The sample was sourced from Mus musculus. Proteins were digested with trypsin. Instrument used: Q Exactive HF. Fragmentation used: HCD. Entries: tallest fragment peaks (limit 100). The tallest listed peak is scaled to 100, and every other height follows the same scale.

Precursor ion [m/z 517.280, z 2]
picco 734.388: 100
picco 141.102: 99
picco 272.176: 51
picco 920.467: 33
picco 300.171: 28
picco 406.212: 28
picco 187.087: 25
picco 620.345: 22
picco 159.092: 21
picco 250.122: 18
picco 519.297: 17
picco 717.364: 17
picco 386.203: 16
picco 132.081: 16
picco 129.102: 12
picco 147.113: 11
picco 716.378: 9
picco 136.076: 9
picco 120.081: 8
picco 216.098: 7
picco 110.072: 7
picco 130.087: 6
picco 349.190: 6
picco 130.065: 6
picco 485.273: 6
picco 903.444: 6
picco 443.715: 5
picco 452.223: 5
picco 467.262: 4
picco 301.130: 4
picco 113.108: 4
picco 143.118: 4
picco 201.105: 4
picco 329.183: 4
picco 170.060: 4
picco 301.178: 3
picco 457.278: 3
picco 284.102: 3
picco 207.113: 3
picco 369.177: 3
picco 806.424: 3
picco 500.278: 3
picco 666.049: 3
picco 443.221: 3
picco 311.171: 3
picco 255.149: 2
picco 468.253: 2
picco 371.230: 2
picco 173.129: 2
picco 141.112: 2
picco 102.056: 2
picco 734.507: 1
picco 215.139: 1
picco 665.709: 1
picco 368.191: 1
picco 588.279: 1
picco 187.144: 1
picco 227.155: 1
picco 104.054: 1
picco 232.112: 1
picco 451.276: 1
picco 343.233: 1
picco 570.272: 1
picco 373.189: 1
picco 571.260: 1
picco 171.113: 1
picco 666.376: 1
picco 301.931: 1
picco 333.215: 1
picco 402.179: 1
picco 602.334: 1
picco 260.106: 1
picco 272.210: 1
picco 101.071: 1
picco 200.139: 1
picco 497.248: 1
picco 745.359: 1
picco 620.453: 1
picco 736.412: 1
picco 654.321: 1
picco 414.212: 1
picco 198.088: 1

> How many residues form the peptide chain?
The peptide has 9 residues.

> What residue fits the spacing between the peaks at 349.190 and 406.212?
With a residue mass of 57.021, glycine (G) matches the gap of 57.022.

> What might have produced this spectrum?
LWNTLGVCK (confident)

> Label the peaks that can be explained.
129.102 -> y1-H2O, 130.087 -> y1-NH3, 143.118 -> int LG-CO, 147.113 -> y1, 159.092 -> imm. W, 171.113 -> int LG, 187.144 -> int TL-CO, 198.088 -> int NT-H2O, 215.139 -> int TL, 216.098 -> int NT, 232.112 -> y2-H2O, 250.122 -> y2, 260.106 -> int GVC, 272.176 -> a2, 300.171 -> b2, 301.130 -> int WN, 311.171 -> int NTL-H2O, 329.183 -> int NTL, 349.190 -> y3, 371.230 -> int TLGV, 373.189 -> int LGVC, 386.203 -> int NTLG, 402.179 -> int WNT, 406.212 -> y4, 414.212 -> b3, 452.223 -> y8-NH3(2+), 497.248 -> b4-H2O, 519.297 -> y5, 602.334 -> y6-H2O, 620.345 -> y6, 716.378 -> y7-H2O, 717.364 -> y7-NH3, 734.388 -> y7, 903.444 -> y8-NH3, 920.467 -> y8

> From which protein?
Small ribosomal subunit protein RACK1 (Rack1, P68040), residues 131 to 139.

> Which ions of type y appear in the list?
y1, y2, y3, y4, y5, y6, y7 and y8.

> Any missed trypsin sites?
The peptide contains none.